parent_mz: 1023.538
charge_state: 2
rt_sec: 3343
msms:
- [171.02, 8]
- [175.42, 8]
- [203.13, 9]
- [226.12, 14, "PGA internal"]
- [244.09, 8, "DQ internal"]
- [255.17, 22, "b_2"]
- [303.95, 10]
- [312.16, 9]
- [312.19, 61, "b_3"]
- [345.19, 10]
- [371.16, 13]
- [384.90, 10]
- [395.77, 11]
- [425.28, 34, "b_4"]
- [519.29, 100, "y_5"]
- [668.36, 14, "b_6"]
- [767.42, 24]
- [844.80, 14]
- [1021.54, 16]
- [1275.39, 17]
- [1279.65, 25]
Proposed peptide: (fo)-IIGLDQVAGMSETALPGAFK (40%)
Measured neutral mass: 2045.061 Da

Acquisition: Source species: Homo sapiens. Experimental condition: material: primary hepatic stellate cells; treatment: vehicle (PBS); time: 1 h; extract: anti-His tag co-immunoprecipitation. Protein digestion was performed with trypsin. Acquisition: HCD on Orbitrap Fusion.